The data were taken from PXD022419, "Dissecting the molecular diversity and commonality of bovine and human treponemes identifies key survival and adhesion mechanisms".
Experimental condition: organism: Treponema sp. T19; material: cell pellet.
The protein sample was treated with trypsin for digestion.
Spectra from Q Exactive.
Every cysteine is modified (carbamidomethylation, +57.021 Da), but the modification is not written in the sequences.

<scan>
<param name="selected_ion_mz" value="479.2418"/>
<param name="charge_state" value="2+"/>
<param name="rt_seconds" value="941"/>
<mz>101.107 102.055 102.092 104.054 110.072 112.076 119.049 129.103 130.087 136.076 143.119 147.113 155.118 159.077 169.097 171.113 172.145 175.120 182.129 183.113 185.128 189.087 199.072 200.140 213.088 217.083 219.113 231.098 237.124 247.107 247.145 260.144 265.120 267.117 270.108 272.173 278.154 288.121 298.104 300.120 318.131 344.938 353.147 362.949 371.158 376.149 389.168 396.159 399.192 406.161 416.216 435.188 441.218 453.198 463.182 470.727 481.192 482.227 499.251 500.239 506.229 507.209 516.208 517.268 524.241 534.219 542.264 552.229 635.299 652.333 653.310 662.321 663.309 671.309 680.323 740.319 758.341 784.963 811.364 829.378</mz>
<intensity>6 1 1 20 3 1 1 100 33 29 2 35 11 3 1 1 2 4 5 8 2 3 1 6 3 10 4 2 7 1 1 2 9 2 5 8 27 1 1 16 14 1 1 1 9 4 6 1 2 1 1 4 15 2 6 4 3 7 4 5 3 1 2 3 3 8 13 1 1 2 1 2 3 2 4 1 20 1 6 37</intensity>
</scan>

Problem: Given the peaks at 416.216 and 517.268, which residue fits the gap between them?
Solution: Here the gap is 101.052, a match for threonine (T) with its residue mass of 101.048.

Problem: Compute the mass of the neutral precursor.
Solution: In daltons, 956.469, from (m/z − 1.00728) × 2.

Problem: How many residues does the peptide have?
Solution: A total of 8 residues.

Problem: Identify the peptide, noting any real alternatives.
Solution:
  KASETYMK 99%

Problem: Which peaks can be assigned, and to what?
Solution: y1-18 = 129.103; y7 = 829.378; y1 = 147.113; y1-17 = 130.087; imm. Y = 136.076; y2 = 278.154; y6 = 758.341; imm. M = 104.054; int. SET-18 = 300.120; y3 = 441.218; int. SET = 318.131; y4 = 542.264; int. SE = 217.083; y6-17^2 = 371.158; int. TY = 265.120; b2-17 = 183.113; int. TY-28 = 237.124; b2 = 200.140; a1 = 101.107; b7 = 811.364; int. ASET = 389.168; b5-17 = 500.239; b2-18 = 182.129; int. ASE-18 = 270.108; b5-18 = 499.251; p-17^2 = 470.727; b6 = 680.323; int. ET-18 = 213.088; int. SETY = 481.192; int. AS = 159.077; int. SE-28 = 189.087; b5 = 517.268; b6-18 = 662.321; y5 = 671.309; y2-18 = 260.144; a6 = 652.333; int. ET = 231.098; b4-17 = 399.192; a2 = 172.145; int. TYM = 396.159; b4 = 416.216; int. ASE = 288.121; int. SE-18 = 199.072; imm. E = 102.055; int. TY-18 = 247.107

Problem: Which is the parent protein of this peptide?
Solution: Glyceraldehyde-3-phosphate dehydrogenase (gapA, A0A0B7GZA6, Treponema phagedenis), residues 276 to 283 (other genes whose proteins hold it: 2).

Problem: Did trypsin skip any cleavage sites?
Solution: 1; cleavage was missed after K1.